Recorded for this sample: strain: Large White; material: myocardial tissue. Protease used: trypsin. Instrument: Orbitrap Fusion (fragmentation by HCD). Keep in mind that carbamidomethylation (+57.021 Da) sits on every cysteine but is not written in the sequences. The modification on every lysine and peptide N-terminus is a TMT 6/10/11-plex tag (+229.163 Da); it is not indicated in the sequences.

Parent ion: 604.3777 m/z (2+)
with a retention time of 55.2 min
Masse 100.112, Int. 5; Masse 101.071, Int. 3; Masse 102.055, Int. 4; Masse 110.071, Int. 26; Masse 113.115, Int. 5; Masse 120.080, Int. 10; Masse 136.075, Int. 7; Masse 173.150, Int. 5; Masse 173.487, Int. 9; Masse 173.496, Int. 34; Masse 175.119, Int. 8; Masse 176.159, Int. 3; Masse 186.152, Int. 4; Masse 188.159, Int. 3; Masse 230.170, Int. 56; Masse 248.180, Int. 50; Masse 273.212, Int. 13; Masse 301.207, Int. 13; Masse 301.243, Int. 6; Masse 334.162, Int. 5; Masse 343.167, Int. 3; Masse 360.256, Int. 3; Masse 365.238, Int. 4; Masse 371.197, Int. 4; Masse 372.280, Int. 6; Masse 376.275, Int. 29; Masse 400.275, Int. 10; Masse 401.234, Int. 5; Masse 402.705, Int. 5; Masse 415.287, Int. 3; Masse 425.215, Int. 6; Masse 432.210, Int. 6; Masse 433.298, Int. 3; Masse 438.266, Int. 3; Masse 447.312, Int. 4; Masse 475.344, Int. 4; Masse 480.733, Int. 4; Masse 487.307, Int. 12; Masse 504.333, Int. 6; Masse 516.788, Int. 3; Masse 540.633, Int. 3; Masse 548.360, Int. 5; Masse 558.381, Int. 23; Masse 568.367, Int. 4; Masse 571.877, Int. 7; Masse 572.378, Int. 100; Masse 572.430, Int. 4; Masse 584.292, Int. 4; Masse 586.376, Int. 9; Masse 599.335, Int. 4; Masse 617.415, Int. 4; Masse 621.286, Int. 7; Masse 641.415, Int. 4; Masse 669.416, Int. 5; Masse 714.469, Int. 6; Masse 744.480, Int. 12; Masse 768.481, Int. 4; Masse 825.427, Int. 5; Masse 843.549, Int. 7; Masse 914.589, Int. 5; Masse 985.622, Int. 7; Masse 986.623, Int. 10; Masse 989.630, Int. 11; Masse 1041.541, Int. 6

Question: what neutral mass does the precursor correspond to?
1206.741 Da, the result of (m/z minus 1.00728) times 2.

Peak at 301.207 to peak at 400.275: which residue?
The spacing comes out at 99.068. That corresponds to valine (V), residue mass 99.068.

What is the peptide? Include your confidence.
  AVSVM[Oxidation]VK: confident, 98%

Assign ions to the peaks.
572.38: parent-CH4SO++; 230.17: whole tag; 376.28: y1; 558.38: a4; 301.21: b1; 273.21: a1; 487.31: b3; 744.48: y5-CH4SO; 400.28: b2; 586.38: b4; 843.55: y6-CH4SO; 372.28: a2; 669.42: b5-CH4SO; 568.37: b4-H2O; 768.48: b6-CH4SO; 475.34: y2

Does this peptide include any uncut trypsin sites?
None present.